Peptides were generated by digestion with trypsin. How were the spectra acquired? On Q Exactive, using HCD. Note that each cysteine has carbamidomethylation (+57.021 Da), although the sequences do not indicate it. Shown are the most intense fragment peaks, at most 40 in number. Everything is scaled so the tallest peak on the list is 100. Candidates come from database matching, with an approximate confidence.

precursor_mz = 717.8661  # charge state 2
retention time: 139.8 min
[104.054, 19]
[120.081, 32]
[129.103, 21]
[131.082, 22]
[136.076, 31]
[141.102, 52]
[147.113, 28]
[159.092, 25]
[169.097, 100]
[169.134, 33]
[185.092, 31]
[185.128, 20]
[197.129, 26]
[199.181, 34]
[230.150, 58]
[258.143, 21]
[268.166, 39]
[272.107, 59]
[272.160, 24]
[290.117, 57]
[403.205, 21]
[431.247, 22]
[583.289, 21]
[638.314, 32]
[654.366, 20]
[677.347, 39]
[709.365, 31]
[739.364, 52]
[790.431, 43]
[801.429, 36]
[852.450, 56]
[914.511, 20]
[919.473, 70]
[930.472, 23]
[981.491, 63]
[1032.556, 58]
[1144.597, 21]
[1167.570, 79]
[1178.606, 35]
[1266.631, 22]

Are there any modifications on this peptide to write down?
None to report.

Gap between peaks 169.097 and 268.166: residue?
The separation is 99.069, consistent with valine (V) at residue mass 99.068.

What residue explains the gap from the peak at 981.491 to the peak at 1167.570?
gap=186.079; residue=tryptophan (W); residue mass=186.079

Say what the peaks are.
147.113 (y1+ +K), 638.314 (y6+), 739.364 (y7+ +T), 852.450 (y8+ +I), 981.491 (y9+ +E), 1167.570 (y10+ +W), 1266.631 (y11+ +V), 169.097 (b2+ +AP), 268.166 (b3+ +V), 583.289 (b5+ +WE), 129.103 (y1-H2O+), 141.102 (a2+), 169.134 (int PV-CO), 197.129 (int PV), 272.160 (int ITG), 120.081 (immonium F), 159.092 (immonium W)

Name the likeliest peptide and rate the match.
{"APVWEITGAEFSK": "99%"}

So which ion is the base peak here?
mz=169.097; ion=b2+; description=the first 2 residues (AP), charge 1+

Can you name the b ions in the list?
b2, b3 and b5.

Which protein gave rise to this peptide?
DNA ligase 3 isoform X1 (lig3, A0AC58JJX5, Danio rerio), residues 778 to 790 (other genes whose proteins hold it: 2).